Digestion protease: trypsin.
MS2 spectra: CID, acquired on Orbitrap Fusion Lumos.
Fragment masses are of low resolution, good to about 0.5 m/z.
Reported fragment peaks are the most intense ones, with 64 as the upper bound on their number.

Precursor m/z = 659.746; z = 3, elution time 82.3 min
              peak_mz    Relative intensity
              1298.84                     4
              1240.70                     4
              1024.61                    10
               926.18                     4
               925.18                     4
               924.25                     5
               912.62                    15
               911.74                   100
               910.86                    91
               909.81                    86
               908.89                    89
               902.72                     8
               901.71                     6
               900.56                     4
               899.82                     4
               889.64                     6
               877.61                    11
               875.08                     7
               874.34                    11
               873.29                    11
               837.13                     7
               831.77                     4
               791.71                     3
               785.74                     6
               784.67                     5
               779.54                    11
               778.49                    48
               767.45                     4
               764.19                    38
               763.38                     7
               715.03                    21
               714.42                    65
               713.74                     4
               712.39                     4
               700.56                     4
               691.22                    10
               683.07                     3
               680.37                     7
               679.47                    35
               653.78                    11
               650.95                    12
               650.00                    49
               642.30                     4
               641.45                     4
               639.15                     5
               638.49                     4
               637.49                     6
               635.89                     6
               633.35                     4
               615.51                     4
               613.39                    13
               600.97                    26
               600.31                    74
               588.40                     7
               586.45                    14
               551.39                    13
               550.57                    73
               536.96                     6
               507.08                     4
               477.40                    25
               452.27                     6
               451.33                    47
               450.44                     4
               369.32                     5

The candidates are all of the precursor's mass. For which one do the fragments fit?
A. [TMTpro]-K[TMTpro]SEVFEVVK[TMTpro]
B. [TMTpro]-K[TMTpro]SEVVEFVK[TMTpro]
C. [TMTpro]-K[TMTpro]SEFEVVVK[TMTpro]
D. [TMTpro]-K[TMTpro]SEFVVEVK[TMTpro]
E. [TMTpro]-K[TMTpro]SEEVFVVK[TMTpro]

Candidate D. How many b and y ions match? 11 for A, 9 for B, 10 for C, 14 for D and 8 for E.

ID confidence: 99%
Peak assignments: {"b1(2+)": 369.32, "y1": 451.33, "y1 M+1": 452.27, "b3(2+)": 477.40, "y2": 550.57, "y2 M+1": 551.39, "b5(2+)": 600.31, "b6(2+)": 650.00, "precursor-H2O(3+)": 653.78, "y3": 679.47, "y3 M+1": 680.37, "b7(2+)": 714.42, "b8(2+)": 764.19, "y4": 778.49, "y4 M+1": 779.54, "y5": 877.61, "y6": 1024.61, "y8": 1240.70, "b6": 1298.84}